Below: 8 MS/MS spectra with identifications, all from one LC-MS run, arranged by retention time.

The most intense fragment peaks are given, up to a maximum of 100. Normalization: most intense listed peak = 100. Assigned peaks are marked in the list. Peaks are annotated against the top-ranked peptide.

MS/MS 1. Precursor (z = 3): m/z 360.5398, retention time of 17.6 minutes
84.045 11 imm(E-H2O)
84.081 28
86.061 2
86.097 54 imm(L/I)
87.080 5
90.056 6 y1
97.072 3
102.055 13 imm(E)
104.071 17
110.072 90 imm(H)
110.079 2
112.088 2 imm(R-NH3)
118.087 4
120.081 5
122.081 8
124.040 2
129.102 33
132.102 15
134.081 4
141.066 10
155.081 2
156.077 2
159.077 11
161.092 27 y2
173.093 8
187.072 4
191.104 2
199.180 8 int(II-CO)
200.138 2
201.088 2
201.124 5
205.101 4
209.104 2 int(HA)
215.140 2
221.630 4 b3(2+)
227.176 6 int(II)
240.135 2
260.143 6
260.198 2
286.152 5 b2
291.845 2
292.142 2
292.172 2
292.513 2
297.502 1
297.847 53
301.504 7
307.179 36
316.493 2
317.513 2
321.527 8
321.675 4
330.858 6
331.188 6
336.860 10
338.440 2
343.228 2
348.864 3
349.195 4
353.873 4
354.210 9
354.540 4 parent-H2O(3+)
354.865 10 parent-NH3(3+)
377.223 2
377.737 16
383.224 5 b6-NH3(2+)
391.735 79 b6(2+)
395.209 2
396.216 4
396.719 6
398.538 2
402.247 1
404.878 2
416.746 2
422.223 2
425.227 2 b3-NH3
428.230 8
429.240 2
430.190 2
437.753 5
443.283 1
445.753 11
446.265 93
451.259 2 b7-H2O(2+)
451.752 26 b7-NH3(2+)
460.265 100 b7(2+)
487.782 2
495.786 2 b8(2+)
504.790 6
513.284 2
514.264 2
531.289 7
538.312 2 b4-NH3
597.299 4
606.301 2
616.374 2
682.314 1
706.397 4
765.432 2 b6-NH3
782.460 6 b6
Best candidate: RERIINHAA (confident)
Modified residues: none
Calculated monoisotopic mass: 1078.5996 Da
Explained intensity: 46%
Cleavages seen: 5 of 8

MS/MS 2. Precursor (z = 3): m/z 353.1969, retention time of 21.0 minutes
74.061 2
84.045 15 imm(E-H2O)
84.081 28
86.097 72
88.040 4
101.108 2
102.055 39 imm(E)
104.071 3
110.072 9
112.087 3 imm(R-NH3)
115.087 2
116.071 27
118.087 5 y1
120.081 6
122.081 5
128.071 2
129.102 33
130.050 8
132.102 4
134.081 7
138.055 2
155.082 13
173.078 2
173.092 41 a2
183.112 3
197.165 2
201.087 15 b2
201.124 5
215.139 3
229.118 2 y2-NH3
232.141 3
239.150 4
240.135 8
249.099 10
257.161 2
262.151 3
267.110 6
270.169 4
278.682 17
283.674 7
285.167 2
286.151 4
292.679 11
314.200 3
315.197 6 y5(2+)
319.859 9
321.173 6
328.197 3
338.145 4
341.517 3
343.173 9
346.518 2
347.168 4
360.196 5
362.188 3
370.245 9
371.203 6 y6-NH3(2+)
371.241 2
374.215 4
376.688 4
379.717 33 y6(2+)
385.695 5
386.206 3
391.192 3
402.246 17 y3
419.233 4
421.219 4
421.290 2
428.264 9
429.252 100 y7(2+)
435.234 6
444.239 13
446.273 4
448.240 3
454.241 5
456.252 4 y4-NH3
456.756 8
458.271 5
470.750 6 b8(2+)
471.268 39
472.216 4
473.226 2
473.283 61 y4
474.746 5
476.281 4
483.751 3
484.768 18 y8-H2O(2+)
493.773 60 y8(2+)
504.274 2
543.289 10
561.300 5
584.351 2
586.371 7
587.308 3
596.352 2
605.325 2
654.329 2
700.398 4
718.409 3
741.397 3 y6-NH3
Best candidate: AEVERARQV (confident)
Modified residues: none
Calculated monoisotopic mass: 1056.5676 Da
Explained intensity: 43%
Cleavages seen: 7 of 8
Another precursor seems to contribute: REGKIAGRAV (3+, m/z 352.88): b2 286.151, b3 343.173, b4 471.268, b5 584.351, y6 586.371

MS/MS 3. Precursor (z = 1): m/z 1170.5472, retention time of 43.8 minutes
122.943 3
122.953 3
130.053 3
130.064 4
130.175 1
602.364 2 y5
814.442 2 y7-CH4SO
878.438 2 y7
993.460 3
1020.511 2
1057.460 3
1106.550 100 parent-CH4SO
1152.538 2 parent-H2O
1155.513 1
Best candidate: YEM[Oxidation]EVSQRL (fairly confident)
Modified residues: oxidation on M3
Calculated monoisotopic mass: 1169.5387 Da
Explained intensity: 82%
Cleavages seen: 2 of 8

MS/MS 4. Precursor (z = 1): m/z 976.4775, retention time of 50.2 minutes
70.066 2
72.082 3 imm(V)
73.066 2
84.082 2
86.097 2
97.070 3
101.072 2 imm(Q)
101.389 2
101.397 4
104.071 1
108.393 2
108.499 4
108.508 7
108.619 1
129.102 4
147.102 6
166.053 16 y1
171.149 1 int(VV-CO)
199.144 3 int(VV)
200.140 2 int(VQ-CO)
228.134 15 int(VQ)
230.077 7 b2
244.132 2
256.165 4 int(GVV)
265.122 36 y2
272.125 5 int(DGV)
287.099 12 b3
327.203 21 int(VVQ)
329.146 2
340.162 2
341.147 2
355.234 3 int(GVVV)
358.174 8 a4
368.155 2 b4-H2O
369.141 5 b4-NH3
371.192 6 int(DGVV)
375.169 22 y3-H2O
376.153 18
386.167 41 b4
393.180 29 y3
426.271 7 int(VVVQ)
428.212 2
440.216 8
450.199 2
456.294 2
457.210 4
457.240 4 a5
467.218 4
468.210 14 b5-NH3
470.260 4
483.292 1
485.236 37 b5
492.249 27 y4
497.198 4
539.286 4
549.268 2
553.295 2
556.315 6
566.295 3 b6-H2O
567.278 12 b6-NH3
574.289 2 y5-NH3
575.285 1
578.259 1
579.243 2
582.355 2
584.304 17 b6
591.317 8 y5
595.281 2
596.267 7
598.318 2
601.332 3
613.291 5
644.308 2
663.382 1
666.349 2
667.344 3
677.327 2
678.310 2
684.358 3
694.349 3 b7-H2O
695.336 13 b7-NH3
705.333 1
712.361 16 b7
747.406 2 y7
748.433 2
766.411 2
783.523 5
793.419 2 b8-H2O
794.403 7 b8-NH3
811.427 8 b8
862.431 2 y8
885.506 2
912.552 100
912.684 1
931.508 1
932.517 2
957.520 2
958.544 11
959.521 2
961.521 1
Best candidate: NDGVVVQVM[Oxidation] (confident)
Modified residues: oxidation on M9
Calculated monoisotopic mass: 975.4695 Da
Explained intensity: 60%
Cleavages seen: 8 of 8

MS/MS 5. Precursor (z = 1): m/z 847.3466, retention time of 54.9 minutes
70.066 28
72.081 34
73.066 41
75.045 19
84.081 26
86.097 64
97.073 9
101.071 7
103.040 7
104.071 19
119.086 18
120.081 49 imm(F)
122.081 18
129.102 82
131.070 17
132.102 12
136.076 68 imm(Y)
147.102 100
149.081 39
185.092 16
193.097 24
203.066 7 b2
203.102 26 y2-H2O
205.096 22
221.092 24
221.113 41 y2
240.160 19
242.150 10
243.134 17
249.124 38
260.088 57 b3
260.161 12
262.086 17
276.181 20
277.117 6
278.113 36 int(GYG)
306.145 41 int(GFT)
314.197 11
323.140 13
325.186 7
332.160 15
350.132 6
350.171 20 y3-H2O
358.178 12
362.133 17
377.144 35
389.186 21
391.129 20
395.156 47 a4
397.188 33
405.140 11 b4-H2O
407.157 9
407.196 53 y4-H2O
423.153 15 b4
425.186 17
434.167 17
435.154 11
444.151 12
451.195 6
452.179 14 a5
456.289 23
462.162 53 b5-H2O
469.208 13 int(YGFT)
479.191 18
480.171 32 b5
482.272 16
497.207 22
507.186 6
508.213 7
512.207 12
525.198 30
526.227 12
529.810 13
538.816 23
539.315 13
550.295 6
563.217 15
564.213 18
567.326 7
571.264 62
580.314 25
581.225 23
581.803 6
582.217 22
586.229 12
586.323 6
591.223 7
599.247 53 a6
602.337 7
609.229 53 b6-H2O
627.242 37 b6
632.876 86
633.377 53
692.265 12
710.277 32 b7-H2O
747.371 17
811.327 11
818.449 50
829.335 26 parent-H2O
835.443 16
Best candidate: SDGYGFTT (confident)
Modified residues: none
Calculated monoisotopic mass: 846.3396 Da
Explained intensity: 32%
Cleavages seen: 5 of 7

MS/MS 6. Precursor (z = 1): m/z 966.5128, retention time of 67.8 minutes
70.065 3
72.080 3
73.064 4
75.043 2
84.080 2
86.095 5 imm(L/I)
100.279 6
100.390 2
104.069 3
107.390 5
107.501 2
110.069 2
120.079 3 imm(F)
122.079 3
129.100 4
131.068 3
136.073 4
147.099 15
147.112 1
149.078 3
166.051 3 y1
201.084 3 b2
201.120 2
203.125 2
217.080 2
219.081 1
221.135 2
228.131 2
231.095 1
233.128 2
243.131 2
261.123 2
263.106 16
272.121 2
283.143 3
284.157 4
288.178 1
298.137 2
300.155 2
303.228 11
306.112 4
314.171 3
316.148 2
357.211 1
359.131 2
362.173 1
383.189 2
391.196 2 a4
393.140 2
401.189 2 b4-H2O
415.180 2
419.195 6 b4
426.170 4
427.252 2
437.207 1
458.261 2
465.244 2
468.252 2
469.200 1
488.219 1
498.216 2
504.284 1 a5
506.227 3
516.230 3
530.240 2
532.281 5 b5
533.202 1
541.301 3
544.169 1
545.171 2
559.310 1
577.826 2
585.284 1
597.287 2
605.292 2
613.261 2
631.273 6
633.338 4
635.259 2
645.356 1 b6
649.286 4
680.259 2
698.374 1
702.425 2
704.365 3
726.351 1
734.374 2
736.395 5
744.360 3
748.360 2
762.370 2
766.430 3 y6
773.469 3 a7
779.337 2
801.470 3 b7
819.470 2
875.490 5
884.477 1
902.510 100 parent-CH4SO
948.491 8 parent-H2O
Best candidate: AEFAILRM[Oxidation] (fairly confident)
Modified residues: oxidation on M8
Calculated monoisotopic mass: 965.5004 Da
Explained intensity: 39%
Cleavages seen: 5 of 7

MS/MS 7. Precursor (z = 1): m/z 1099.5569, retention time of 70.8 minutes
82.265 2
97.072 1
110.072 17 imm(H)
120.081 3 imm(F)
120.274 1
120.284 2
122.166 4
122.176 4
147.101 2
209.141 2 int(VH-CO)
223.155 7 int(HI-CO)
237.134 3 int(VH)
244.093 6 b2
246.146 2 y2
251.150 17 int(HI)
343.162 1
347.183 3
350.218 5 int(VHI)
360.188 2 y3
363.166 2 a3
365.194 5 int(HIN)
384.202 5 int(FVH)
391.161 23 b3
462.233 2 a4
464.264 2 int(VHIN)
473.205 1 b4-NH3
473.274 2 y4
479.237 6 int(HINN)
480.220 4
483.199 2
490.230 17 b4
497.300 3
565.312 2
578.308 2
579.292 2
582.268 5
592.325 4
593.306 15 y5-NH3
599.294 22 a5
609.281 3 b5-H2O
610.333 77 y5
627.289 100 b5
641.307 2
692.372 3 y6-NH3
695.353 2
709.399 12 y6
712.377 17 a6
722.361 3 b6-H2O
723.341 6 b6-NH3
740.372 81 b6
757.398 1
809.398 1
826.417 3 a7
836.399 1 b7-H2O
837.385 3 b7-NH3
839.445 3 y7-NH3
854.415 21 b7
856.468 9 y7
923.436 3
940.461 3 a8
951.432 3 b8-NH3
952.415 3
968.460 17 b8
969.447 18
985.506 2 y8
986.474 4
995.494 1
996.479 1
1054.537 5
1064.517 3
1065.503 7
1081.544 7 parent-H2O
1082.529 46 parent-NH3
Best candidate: NEFVHINNL (confident)
Modified residues: none
Calculated monoisotopic mass: 1098.5458 Da
Explained intensity: 86%
Cleavages seen: 8 of 8

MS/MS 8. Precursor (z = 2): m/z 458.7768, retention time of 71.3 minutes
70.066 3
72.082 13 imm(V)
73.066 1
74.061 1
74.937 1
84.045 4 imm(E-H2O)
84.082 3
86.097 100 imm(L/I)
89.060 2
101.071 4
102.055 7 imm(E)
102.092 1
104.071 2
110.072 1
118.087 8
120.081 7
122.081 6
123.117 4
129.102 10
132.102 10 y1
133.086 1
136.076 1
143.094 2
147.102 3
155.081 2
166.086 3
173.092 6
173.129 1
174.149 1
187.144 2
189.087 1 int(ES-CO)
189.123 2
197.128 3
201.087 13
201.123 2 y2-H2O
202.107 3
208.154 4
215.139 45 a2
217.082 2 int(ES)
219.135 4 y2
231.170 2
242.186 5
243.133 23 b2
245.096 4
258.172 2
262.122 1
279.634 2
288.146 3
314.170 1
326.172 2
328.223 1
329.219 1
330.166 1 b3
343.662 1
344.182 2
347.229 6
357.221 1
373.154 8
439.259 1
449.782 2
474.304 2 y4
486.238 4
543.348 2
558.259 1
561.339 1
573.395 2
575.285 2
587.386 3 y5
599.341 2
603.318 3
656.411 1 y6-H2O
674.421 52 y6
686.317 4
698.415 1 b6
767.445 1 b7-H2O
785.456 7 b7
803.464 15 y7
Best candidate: LESLRVSL (confident)
Modified residues: none
Calculated monoisotopic mass: 915.5389 Da
Explained intensity: 64%
Cleavages seen: 6 of 7

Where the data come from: This sample is of Homo sapiens origin. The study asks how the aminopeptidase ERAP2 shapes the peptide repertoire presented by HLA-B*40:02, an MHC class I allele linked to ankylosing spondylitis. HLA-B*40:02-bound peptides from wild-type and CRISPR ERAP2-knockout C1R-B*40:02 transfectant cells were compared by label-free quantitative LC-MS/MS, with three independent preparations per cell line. There was no protease digestion in this experiment. Mass spectrometer: Q Exactive. Fragmentation method: HCD.